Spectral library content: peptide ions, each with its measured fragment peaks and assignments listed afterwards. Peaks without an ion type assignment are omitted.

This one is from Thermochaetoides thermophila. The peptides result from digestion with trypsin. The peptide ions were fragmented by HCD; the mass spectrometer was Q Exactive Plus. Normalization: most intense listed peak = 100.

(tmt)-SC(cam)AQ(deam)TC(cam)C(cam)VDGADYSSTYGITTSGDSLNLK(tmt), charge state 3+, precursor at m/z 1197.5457
1874.7264,6.3 <b15-H2O>;
1718.6746,6.4 <b13>;
1597.8628,11.2 <y13>;
1555.5896,32.2 <b12>;
1440.5718,34.6 <b11>;
1434.7928,47.0 <y12>;
1377.7733,13.6 <y11>;
1369.5354,13.3 <b10>;
1312.5157,52.4 <b9>;
1264.6902,100.0 <y10>;
1247.6709,8.0 <y10-NH3>;
1246.6848,11.3 <y10-H2O>;
1163.6454,54.6 <y9>;
1098.4174,44.7 <b7>;
1070.4194,10.9 <a7>;
1062.5973,68.7 <y8>;
975.5627,80.8 <y7>;
938.3885,53.5 <b6>;
920.3794,6.6 <b6-H2O>;
918.5411,20.9 <y6>;
803.5163,49.7 <y5>;
778.3583,34.3 <b5>;
760.3466,6.9 <b5-H2O>;
716.4855,21.2 <y4>;
677.3108,49.5 <b4>;
649.3183,5.7 <a4>;
603.4012,53.1 <y3>;
548.2682,8.1 <b3>;
489.3581,25.6 <y2>;
477.2317,7.3 <b2>;
435.2213,7.1 <int TYGI>;
409.1712,6.9 <int STYG>;
376.2747,58.4 <y1>;
375.1313,10.2 <int C(cam)VD>;
359.1184,23.7 <int DGAD>;
279.0971,6.7 <int DY>;
251.1017,10.8 <int YS>;
244.0919,5.9 <int DGA>;
230.1696,17.6 <tag ion>;
136.0753,33.3 <imm(Y)>
Conf.: 99%

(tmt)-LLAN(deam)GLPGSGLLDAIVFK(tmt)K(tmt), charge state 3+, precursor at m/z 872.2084
1451.8289,8.3 <b13>;
1391.9043,9.2 <y8>;
1278.8164,20.0 <y7>;
1223.7177,9.2 <b11>;
1163.7892,14.2 <y6>;
1136.6888,9.9 <y18(2+)>;
1120.1765,9.7 <b18(2+)>;
1110.6331,17.8 <b10>;
1092.7538,16.6 <y5>;
1080.1427,11.1 <y17(2+)>;
1053.6128,5.5 <b9>;
1044.6245,10.8 <y16(2+)>;
987.1111,44.0 <y15(2+)>;
979.6698,41.0 <y4>;
966.5813,6.3 <b8>;
902.0592,74.6 <y13(2+)>;
880.6002,40.9 <y3>;
866.5408,17.9 <precursor-NH3(3+)>;
866.2063,9.8 <precursor-H2O(3+)>;
812.5069,100.0 <b6>;
784.5114,20.2 <a6>;
733.5323,15.3 <y2>;
699.4236,22.8 <b5>;
696.4548,7.9 <y8(2+)>;
642.4013,65.0 <b4>;
639.9096,6.8 <y7(2+)>;
582.3977,47.3 <y6(2+)>;
546.8810,7.7 <y5(2+)>;
527.3737,18.7 <b3>;
525.3007,5.5 <int PGSGLL>;
490.3369,12.5 <y4(2+)>;
456.3370,22.0 <b2>;
440.8030,7.2 <y3(2+)>;
412.2187,8.0 <int PGSGL>;
376.2746,29.5 <y1>;
343.2531,24.4 <b1>;
315.2583,9.2 <a1>;
299.1336,5.6 <int PGSG>;
230.1696,35.6 <tag ion>
Conf.: 99%

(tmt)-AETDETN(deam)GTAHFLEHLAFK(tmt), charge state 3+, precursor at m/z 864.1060
1357.6007,7.9 <b11>;
1233.7169,19.3 <y8>;
1220.5447,58.3 <b10>;
1202.5317,9.6 <b10-H2O>;
1149.5056,16.9 <b9>;
1131.4922,8.1 <b9-H2O>;
1086.6482,39.0 <y7>;
1081.0350,5.5 <y17(2+)>;
1048.4553,8.9 <b8>;
1034.4924,10.5 <b17(2+)>;
998.9728,15.2 <b16(2+)>;
991.4386,45.3 <b7>;
973.5691,37.2 <y6>;
973.0024,8.7 <y15(2+)>;
955.5552,7.0 <y6-H2O>;
942.4321,34.0 <b15(2+)>;
876.4089,10.7 <b6>;
873.9021,47.8 <b14(2+)>;
858.1059,11.2 <precursor-H2O(3+)>;
857.9588,6.4 <y13(2+)>;
844.5226,64.4 <y5>;
809.3813,35.8 <b13(2+)>;
800.4460,15.0 <y12(2+)>;
775.3644,18.1 <b5>;
752.8398,46.1 <b12(2+)>;
707.4642,60.1 <y4>;
685.8929,13.7 <y9(2+)>;
679.3047,64.2 <b11(2+)>;
670.2991,6.2 <b11-H2O(2+)>;
646.3230,28.8 <b4>;
617.3623,9.7 <y8(2+)>;
594.3797,100.0 <y3>;
527.2599,5.9 <int HFLE>;
523.3425,47.4 <y2>;
430.2486,10.0 <b2>;
422.7647,11.2 <y5(2+)>;
380.1913,6.0 <int LEH>;
376.2744,54.4 <y1>;
301.2061,7.1 <b1>;
251.1495,5.7 <int HL>;
230.1695,44.5 <tag ion>;
120.0805,8.9 <imm(F)>;
110.0709,58.4 <imm(H)>
Conf.: 99%

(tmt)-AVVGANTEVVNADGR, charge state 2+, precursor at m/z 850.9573
1469.7749,28.6 <b13>;
1452.7587,4.6 <b13-NH3>;
1400.7107,35.0 <y14>;
1383.6910,3.3 <y14-NH3>;
1354.7457,3.1 <b12>;
1301.6412,63.0 <y13>;
1202.5718,76.7 <y12>;
1185.5511,4.6 <y12-NH3>;
1169.6664,14.9 <b10>;
1145.5518,16.3 <y11>;
1074.5155,14.7 <y10>;
1070.6027,29.8 <b9>;
1057.4901,4.9 <y10-NH3>;
971.5330,40.2 <b8>;
960.4667,7.3 <y9>;
953.5178,4.2 <b8-H2O>;
943.5389,5.4 <a8>;
859.4243,6.6 <y8>;
842.4415,34.2 <precursor-NH3(2+)>;
841.9539,15.0 <precursor-H2O(2+)>;
741.4440,16.2 <b6>;
730.3846,18.8 <y7>;
631.3140,9.1 <y6>;
627.4012,19.0 <b5>;
599.4065,5.1 <a5>;
556.3643,19.9 <b4>;
532.2455,5.7 <y5>;
515.2182,8.9 <y5-NH3>;
499.3428,45.3 <b3>;
471.3492,6.8 <a3>;
418.2014,6.1 <y4>;
400.2743,73.6 <b2>;
372.2791,19.5 <a2>;
347.1660,4.4 <y3>;
330.1400,5.1 <y3-NH3>;
301.2061,61.5 <b1>;
273.2113,19.8 <a1>;
232.1396,100.0 <y2>;
230.1695,41.2 <tag ion>;
215.1131,3.3 <y2-NH3>;
175.1183,10.2 <y1>;
158.0917,4.3 <y1-NH3>;
112.0863,3.4 <imm(R-NH3)>
Conf.: 99%